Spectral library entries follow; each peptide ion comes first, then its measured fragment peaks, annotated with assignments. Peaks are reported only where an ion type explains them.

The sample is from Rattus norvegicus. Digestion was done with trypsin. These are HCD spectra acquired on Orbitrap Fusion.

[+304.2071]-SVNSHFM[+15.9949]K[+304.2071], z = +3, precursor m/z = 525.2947
120.081 ... 23 [imm(F)]
305.215 ... 48 [intact tag]
392.247 ... 27 [b1]
406.223 ... 14 [b5-H2O++]
415.228 ... 22 [b5++]
451.320 ... 87 [y1]
491.315 ... 23 [b2]
534.357 ... 64 [y2-CH4SO]
598.355 ... 13 [y2]
605.358 ... 62 [b3]
664.395 ... 24 [a4]
674.380 ... 26 [b4-H2O]
681.426 ... 45 [y3-CH4SO]
692.390 ... 100 [b4]
829.449 ... 14 [b5]
Match probability: 0.99

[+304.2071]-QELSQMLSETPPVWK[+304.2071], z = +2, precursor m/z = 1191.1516
294.181 ... 9 [internal PPV]
305.214 ... 15 [intact tag]
405.278 ... 5 [a1]
433.273 ... 29 [b1]
451.320 ... 47 [y1]
480.260 ... 7 [internal PPVW]
534.321 ... 7 [a2]
562.315 ... 37 [b2]
637.399 ... 54 [y2]
647.405 ... 8 [a3]
675.399 ... 29 [b3]
736.467 ... 7 [y3]
744.422 ... 4 [b4-H2O]
762.431 ... 18 [b4]
833.520 ... 22 [y4]
862.495 ... 5 [a5]
872.479 ... 10 [b5-H2O]
890.490 ... 32 [b5]
930.573 ... 100 [y5]
993.536 ... 5 [a6]
1021.530 ... 31 [b6]
1031.620 ... 10 [y6]
1134.614 ... 19 [b7]
1203.637 ... 4 [b8-H2O]
1221.647 ... 8 [b8]
1247.694 ... 6 [y8]
1332.680 ... 6 [b9-H2O]
1350.689 ... 10 [b9]
1433.726 ... 4 [b10-H2O]
1451.736 ... 11 [b10]
Match probability: 0.99

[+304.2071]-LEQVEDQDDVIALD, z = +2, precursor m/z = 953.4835
157.134 ... 25 [internal IA-CO]
185.129 ... 21 [internal IA]
227.066 ... 20 [internal ED-H2O]
229.118 ... 6 [y2-H2O]
244.093 ... 38 [internal DQ]
245.077 ... 6 [internal ED]
247.129 ... 15 [y2]
305.215 ... 10 [intact tag]
355.125 ... 14 [internal EDQ-H2O]
359.120 ... 32 [internal DQD]
373.135 ... 11 [internal EDQ]
390.304 ... 8 [a1]
418.299 ... 39 [b1]
474.147 ... 31 [internal DQDD]
547.341 ... 47 [b2]
647.404 ... 6 [a3]
675.400 ... 100 [b3]
746.474 ... 14 [a4]
774.468 ... 99 [b4]
903.510 ... 77 [b5]
1018.537 ... 29 [b6]
1019.539 ... 30 [b6 isotope]
1376.649 ... 20 [b9]
Match probability: 0.99

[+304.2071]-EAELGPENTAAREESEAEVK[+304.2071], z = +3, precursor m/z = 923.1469
305.214 ... 45 [intact tag]
406.262 ... 18 [a1]
434.257 ... 86 [b1]
451.320 ... 100 [y1]
505.294 ... 35 [b2]
550.388 ... 45 [y2]
606.341 ... 14 [a3]
634.337 ... 96 [b3]
679.431 ... 21 [y3]
747.421 ... 58 [b4]
750.468 ... 22 [y4]
804.442 ... 35 [b5]
869.451 ... 15 [y13++]
917.142 ... 18 [precursor-H2O+++]
966.542 ... 12 [y6]
982.499 ... 13 [y15++]
1009.486 ... 22 [b16++]
1011.008 ... 28 [y16++]
1030.538 ... 14 [b7]
1067.551 ... 25 [y17++]
1109.525 ... 41 [b18++]
1132.074 ... 12 [y18++]
1159.059 ... 17 [b19++]
1167.591 ... 25 [y19++]
Match probability: 0.99